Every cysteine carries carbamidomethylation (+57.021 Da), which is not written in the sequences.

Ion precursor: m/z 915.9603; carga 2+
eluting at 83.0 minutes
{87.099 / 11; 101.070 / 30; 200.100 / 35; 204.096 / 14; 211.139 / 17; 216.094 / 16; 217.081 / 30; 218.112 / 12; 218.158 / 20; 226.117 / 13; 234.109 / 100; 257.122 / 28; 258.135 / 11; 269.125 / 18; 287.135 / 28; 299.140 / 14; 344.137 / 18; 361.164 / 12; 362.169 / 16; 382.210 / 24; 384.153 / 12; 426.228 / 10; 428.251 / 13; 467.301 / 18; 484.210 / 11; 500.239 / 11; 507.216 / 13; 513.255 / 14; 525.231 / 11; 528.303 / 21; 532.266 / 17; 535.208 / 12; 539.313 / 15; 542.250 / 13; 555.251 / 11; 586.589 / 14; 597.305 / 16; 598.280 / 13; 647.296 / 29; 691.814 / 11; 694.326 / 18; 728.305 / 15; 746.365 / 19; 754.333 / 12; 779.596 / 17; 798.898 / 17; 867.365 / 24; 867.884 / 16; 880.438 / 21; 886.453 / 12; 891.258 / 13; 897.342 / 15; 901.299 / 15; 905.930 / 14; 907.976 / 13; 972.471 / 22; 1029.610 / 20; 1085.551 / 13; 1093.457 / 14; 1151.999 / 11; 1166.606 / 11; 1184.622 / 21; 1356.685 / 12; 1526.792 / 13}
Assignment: AQSLASGELDIVDGLGAQS 99%
Modified residues: none | Formula: C76H127N21O31 | Precursor error: +2.9 ppm | Explained intensity: 43% | Bonds covered: 10 of 18 | From protein: ABC transporter substrate-binding protein (oppA, I3R270) | Residues: 273-291 | Species: Haloferax mediterranei | Observed mass: 1829.906 Da
Fragment assignments:
{87.099 / 11 [unknown]; 101.070 / 30 [imm(Q)]; 200.100 / 35 [b2]; 204.096 / 14 [unknown]; 211.139 / 17 [unknown]; 216.094 / 16 [y2-H2O]; 217.081 / 30 [y2-NH3]; 218.112 / 12 [unknown]; 218.158 / 20 [unknown]; 226.117 / 13 [unknown]; 234.109 / 100 [y2]; 257.122 / 28 [unknown]; 258.135 / 11 [unknown]; 269.125 / 18 [b3-H2O]; 287.135 / 28 [b3]; 299.140 / 14 [unknown]; 344.137 / 18 [unknown]; 361.164 / 12 [unknown]; 362.169 / 16 [y4]; 382.210 / 24 [b4-H2O]; 384.153 / 12 [unknown]; 426.228 / 10 [unknown]; 428.251 / 13 [unknown]; 467.301 / 18 [unknown]; 484.210 / 11 [unknown]; 500.239 / 11 [unknown]; 507.216 / 13 [unknown]; 513.255 / 14 [unknown]; 525.231 / 11 [unknown]; 528.303 / 21 [unknown]; 532.266 / 17 [y6]; 535.208 / 12 [unknown]; 539.313 / 15 [unknown]; 542.250 / 13 [unknown]; 555.251 / 11 [unknown]; 586.589 / 14 [unknown]; 597.305 / 16 [b7-H2O]; 598.280 / 13 [b7-NH3]; 647.296 / 29 [y7]; 691.814 / 11 [unknown]; 694.326 / 18 [unknown]; 728.305 / 15 [unknown]; 746.365 / 19 [y8]; 754.333 / 12 [unknown]; 779.596 / 17 [unknown]; 798.898 / 17 [unknown]; 867.365 / 24 [unknown]; 867.884 / 16 [unknown]; 880.438 / 21 [unknown]; 886.453 / 12 [unknown]; 891.258 / 13 [unknown]; 897.342 / 15 [unknown]; 901.299 / 15 [unknown]; 905.930 / 14 [unknown]; 907.976 / 13 [unknown]; 972.471 / 22 [b10]; 1029.610 / 20 [unknown]; 1085.551 / 13 [b11]; 1093.457 / 14 [unknown]; 1151.999 / 11 [unknown]; 1166.606 / 11 [b12-H2O]; 1184.622 / 21 [b12]; 1356.685 / 12 [b14]; 1526.792 / 13 [b16]}

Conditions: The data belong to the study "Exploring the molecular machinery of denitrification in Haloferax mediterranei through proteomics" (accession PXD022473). The sample material stems from Haloferax mediterranei ATCC 33500. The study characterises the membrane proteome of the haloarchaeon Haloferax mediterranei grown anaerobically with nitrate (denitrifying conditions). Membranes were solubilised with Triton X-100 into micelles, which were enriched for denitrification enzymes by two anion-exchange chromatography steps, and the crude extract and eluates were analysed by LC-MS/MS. Sample conditions: strain: R-4 (ATCC 33500); material: membrane fraction (detergent micelles); genotype: wild type; treatment: anaerobic with 50 mM nitrate (denitrifying); time: 6 days anaerobic incubation; medium: 20% salt water with 0.5% yeast extract; extract: Triton X-100 solubilised membrane proteins; method: reversed-phase peptide LC, positive ESI QTOF, Auto MS/MS. Proteins were digested with trypsin. Method used for fragmentation: CID.